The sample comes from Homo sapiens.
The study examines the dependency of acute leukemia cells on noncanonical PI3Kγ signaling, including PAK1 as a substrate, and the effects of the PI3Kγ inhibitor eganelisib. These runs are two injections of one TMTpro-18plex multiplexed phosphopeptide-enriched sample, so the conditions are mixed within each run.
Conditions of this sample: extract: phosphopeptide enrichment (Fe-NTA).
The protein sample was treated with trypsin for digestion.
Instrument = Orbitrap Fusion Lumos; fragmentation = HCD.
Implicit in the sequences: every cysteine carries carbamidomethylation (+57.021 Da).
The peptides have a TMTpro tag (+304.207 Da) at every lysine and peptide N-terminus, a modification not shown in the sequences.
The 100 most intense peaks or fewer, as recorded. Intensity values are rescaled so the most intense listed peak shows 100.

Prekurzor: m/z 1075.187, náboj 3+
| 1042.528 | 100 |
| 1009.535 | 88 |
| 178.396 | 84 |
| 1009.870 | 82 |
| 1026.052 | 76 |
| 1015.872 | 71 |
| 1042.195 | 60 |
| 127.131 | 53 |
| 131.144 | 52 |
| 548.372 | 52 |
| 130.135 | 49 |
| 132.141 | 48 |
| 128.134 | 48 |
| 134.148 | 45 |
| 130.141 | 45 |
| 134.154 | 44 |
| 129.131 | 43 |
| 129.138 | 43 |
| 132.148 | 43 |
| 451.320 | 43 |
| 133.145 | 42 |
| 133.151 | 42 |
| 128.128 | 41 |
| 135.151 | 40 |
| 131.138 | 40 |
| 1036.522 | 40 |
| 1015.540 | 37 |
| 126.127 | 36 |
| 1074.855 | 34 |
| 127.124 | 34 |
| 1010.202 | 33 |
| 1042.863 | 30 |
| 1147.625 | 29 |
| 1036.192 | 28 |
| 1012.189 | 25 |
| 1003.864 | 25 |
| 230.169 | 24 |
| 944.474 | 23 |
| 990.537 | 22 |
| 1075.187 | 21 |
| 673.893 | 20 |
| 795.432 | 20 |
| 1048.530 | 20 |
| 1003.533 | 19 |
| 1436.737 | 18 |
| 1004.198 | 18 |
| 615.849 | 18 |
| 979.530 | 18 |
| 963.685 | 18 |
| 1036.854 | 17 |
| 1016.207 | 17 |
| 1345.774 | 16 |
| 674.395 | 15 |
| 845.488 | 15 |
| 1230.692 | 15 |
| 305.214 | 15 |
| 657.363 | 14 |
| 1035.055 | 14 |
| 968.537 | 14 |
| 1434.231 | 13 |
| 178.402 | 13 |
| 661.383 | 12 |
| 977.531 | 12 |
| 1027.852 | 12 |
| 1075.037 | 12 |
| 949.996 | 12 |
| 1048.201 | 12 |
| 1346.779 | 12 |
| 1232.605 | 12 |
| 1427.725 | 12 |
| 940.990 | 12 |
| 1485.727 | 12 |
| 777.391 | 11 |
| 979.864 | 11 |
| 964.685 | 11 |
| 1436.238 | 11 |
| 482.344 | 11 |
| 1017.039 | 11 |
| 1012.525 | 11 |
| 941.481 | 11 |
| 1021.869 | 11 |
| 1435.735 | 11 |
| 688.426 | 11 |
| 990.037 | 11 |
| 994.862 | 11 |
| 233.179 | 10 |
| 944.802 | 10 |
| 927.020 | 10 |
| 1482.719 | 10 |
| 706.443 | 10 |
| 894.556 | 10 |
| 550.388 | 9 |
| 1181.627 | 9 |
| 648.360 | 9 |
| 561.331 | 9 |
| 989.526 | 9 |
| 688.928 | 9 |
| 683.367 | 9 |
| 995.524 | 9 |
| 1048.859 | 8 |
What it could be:
#1 NAASFPLRS(ph)PQPVCS(ph)PAGSEGTPK, 98%
Modifications: phosphorylation on S9 and phosphorylation on S15
Elemental formula: C121[13C]14H219N33[15N]4O47P2S
Calculated monoisotopic mass: 3222.5431 Da
Intensity explained: 42%
Protein match: Nipped-B-like protein (NIPBL, Q6KC79)
Residues the ladder does not order: N1-A3, P6-Q11, P12-S15, P16-A17, G18-E20, G21-T22
Fragment assignments:
126.127: reporter
127.124: reporter
127.131: reporter
128.128: reporter
128.134: reporter
129.131: reporter
129.138: reporter
130.135: reporter
130.141: reporter
131.138: reporter
131.144: reporter
132.141: reporter
132.148: reporter
133.145: reporter
133.151: reporter
134.148: reporter
134.154: reporter
135.151: reporter
305.214: cleaved tag
451.320: y1
548.372: y2
561.331: b3
615.849: b9-H3PO4(2+)
648.360: b4
688.426: y4-H2O
706.443: y4
777.391: b11(2+)
795.432: b5
979.530: y7
1075.187: parent(3+)
1147.625: y9
1230.692: b9-H3PO4